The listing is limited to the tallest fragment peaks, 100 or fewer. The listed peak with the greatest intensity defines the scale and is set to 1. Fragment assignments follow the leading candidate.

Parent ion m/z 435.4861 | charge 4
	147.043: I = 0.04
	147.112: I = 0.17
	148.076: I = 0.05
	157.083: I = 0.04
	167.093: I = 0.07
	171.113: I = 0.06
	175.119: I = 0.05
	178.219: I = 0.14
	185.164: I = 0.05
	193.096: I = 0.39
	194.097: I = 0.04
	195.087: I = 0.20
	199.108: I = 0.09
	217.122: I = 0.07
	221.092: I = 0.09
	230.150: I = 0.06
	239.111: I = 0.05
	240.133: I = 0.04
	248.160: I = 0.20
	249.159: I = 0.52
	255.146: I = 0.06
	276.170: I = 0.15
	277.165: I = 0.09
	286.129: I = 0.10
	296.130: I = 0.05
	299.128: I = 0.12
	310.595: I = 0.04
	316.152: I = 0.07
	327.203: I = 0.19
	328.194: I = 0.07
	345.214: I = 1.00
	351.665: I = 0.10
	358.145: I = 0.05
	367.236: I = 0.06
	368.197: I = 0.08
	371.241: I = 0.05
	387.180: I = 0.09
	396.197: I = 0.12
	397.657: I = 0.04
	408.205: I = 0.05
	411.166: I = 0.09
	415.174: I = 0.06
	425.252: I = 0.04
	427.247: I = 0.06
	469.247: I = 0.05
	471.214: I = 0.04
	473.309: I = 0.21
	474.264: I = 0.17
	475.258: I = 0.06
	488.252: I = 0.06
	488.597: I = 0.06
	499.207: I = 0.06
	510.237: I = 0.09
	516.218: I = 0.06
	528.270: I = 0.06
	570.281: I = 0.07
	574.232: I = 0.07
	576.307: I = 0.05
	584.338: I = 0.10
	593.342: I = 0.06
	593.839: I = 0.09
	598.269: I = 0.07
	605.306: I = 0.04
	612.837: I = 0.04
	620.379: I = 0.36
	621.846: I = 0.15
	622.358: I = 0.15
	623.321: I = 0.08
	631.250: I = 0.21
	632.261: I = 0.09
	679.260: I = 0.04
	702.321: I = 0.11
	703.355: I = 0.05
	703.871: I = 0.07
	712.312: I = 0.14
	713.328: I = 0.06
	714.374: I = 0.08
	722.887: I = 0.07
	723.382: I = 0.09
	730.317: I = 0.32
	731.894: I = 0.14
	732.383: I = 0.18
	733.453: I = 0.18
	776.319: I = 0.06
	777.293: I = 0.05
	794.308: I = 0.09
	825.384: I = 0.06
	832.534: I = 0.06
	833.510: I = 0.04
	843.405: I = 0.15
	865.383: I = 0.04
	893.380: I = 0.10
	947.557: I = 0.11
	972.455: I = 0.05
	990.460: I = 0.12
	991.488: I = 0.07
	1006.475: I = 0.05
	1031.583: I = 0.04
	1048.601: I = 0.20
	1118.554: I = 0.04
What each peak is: y1 +K at 147.112, y2 +T at 248.160, y3 +P at 345.214, y4 +K at 473.309, y5 +F at 620.379, y6 +L at 733.453, y6^2 at 367.236, y7 +V at 832.534, y8 +D at 947.557, y9 +T at 1048.601, y10^2 +H at 593.342, y11^2 +G at 621.846, y12^3 +Y at 469.247, y13^2 +G at 731.894, y13^3 at 488.252, b9 at 1006.475, y2-H2O at 230.150, y3-H2O at 327.203, y9-NH3 at 1031.583, y10-H2O^2 at 584.338, y11-H2O^2 at 612.837, y13-H2O^2 at 722.887, y13-NH3^2 at 723.382, a2 at 249.159, int TDV at 316.152, int GHTD at 411.166, int GYGH at 415.174, int DVLF at 475.258
First choice: LYGYGHTDVLFKPTK (very strong)
Monoisotopic mass: 1737.9090 Da
Mass error: +3.6 ppm
Explained intensity: 42%
Bond coverage: 13 of 14
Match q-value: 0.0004
Protein match: Uncharacterized protein (I4F81_012801, A0ACC3CK76)

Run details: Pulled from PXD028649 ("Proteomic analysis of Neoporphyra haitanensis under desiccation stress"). In terms of species, the sample is from Pyropia haitanensis. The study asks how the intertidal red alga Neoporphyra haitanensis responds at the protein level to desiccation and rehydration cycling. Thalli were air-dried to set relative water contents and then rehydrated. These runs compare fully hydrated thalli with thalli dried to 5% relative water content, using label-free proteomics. Recorded for this sample: material: thalli; treatment: hydrated (control). The protease here was trypsin. MS instrument: Orbitrap Fusion Lumos | fragmentation: HCD.